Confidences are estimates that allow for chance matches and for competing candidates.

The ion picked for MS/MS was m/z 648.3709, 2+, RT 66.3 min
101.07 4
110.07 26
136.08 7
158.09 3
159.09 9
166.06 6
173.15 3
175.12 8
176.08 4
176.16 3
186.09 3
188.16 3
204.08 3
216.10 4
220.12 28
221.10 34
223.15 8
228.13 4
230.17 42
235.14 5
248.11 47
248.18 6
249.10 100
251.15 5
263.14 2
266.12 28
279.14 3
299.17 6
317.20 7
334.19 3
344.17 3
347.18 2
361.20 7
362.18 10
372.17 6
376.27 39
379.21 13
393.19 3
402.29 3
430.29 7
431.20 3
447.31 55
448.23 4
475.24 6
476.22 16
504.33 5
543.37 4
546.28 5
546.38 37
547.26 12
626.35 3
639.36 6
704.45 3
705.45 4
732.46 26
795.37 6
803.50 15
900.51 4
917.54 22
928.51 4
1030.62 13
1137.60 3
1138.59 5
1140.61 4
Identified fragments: y1 at 376.27, y2 at 447.31, y3 at 546.38, y4 at 732.46, y5 at 803.50, y6 at 917.54, y7 at 1030.62, b2 at 266.12, b3 at 379.21, y2-NH3 at 430.29, y6-NH3 at 900.51, b2-H2O at 248.11, b2-NH3 at 249.10, b3-H2O at 361.20, b3-NH3 at 362.18, b4-H2O at 475.24, b4-NH3 at 476.22, b5-H2O at 546.28, b5-NH3 at 547.26, a1 at 101.07, parent-H2O 2+ at 639.36, internal-NA-CO at 158.09, internal-NA at 186.09, internal-HI-CO at 223.15, internal-IN at 228.13, internal-HI at 251.15, internal-INA at 299.17, internal-NAW at 372.17, H immonium at 110.07, W immonium at 159.09, intact tag at 230.17
Proposed peptides:
  QHINAWVAK(tmt) (almost certain, 99%)
Mods: a TMT 6/10/11-plex tag on K9; Precursor error: -5.9 ppm; Share of listed intensity explained: 76%; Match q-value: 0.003; Order taken from the database: Q1-H2

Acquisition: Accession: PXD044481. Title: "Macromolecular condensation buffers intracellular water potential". Source species: Mus musculus. Sample details: material: primary lung fibroblasts; tmt channels: control, hypoosmotic, hyperosmotic, low temperature, high temperature (duplicates) mixed in one run. Digest: trypsin. Precursors were fragmented using HCD; instrument: Q Exactive.